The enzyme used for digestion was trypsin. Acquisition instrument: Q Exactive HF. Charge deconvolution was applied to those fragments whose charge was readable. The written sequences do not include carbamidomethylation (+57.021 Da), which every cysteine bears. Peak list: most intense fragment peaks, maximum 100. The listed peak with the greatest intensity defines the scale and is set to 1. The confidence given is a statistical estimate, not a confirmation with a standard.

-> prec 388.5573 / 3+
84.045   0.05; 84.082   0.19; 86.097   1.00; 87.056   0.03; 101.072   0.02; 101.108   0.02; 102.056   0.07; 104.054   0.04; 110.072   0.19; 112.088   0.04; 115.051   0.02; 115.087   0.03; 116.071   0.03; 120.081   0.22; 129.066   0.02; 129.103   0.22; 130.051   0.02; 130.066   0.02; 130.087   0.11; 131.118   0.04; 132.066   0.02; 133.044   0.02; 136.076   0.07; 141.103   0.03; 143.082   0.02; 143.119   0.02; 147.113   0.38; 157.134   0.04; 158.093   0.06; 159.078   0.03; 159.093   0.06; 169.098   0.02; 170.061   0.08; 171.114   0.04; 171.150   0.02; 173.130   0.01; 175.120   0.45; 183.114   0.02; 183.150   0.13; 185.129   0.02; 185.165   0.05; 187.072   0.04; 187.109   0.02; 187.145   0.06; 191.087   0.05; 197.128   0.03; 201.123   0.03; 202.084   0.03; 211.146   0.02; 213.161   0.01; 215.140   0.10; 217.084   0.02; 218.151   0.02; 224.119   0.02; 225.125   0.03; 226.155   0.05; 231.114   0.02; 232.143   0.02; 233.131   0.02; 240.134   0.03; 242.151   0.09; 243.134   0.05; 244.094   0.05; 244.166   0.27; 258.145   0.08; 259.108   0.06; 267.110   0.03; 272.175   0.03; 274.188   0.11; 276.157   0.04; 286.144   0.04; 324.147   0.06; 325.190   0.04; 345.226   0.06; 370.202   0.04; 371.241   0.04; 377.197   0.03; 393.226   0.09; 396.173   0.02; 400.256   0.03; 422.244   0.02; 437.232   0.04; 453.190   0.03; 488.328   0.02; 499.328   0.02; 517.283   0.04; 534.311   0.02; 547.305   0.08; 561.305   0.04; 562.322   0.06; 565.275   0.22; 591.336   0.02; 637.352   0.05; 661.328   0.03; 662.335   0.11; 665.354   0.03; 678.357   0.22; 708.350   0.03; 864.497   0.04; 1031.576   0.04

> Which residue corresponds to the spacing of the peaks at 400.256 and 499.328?
For a gap of 99.072, the match is valine (V), with residue mass 99.068.

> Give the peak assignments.
ion	m/z
y1	147.113
y2	244.166
y4	400.256
y5	499.328
y8	864.497
b3	437.232
y1-H2O	129.103
y1-NH3	130.087
y2-H2O	226.155
y9-NH3^2	517.283
a2	272.175
int(WHE)	453.190
imm(E-H2O)	84.045
imm(K-NH3)	84.082
imm(L/I)	86.097
imm(K)	101.108
imm(E)	102.056
imm(H)	110.072
imm(W)	159.093

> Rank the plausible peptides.
IWHEVVGVPK
Estimated confidence: 0.99